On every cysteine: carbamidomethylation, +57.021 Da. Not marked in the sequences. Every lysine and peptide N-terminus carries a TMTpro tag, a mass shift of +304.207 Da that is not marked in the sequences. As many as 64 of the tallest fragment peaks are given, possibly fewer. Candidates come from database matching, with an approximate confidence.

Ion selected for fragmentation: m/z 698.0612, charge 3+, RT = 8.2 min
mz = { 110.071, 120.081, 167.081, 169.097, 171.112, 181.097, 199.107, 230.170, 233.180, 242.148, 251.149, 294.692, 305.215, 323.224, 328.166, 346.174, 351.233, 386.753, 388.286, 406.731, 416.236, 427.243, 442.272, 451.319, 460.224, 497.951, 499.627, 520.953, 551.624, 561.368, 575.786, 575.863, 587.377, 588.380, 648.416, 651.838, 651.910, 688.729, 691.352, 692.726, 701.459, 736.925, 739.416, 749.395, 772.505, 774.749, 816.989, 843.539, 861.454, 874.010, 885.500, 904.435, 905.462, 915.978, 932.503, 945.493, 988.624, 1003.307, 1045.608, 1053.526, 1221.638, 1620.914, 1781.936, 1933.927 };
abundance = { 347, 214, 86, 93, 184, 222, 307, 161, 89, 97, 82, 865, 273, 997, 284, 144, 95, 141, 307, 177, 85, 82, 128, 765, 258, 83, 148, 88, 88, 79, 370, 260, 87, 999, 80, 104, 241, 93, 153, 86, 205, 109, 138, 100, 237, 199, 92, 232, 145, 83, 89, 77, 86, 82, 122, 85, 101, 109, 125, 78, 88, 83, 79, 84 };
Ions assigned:
  588.380 y2
  294.692 y2^2
  451.319 y1
  110.071 Imm-H
  305.215 whole tag
  772.505 y4
  843.539 y5
  120.081 Imm-F
  701.459 y3
  386.753 y4^2
  242.148 int VAA
  351.233 y3^2
Interpretation: PTFNPSSDVAALHK, 0.70
Observed mass: 2091.162 Da

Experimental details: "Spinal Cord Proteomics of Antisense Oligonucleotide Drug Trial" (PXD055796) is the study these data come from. Sampled organism(s): Homo sapiens. Proteolysis: trypsin. Measured on Orbitrap Astral (HCD).